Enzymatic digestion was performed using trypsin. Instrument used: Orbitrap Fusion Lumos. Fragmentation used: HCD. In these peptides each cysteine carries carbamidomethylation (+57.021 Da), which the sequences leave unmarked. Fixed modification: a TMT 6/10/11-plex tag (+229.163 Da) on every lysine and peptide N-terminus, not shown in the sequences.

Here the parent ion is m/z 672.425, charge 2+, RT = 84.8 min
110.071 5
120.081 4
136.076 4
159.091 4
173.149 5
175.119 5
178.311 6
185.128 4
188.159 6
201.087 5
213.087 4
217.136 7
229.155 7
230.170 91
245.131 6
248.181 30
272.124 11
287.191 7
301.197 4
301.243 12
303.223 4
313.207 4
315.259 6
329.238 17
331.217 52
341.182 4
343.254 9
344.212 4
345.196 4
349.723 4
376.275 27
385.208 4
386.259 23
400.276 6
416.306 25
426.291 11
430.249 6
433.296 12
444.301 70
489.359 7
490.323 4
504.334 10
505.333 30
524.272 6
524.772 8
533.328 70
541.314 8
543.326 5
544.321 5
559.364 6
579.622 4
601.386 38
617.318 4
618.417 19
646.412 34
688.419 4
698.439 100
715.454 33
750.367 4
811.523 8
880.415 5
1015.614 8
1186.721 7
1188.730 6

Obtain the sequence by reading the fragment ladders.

The 2+ precursor at m/z 672.425 corresponds to a neutral mass of 1342.835 Da.

y series from the C-terminal end, starting value H2O + H+ (19.018):
y1 376.275: +357.257 = K(+229.16)
y2 433.296: +57.021 = G
y3 504.334: +71.038 = A
y4 601.386: +97.052 = P
y5 698.439: +97.053 = P
y6 811.523: +113.084 = L/I
y8 1015.614: +204.091 = a gap that fits F + G (order open)
From the last y ion to the intact peptide (MH+): 328.23 = V with the terminal +229.16

b series read N-terminus first; origin at a proton (1.007):
b1 329.238: +328.231 = V with the terminal +229.16
b2 386.259: +57.021 = G
b3 533.328: +147.069 = F
b4 646.412: +113.084 = L/I

The peptide matched here is VGFLPPAGK; its mass is calculated as 1342.838 Da. These steps cannot tell L from I.

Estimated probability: 99%
Fragment ions:
mz,ion
120.081,imm(F)
230.170,cleaved tag
301.197,y4^2
301.243,a1
329.238,b1
349.723,y5^2
376.275,y1
386.259,b2
433.296,y2
504.334,y3
505.333,a3
533.328,b3
601.386,y4
618.417,a4
646.412,b4
698.439,y5
811.523,y6
1015.614,y8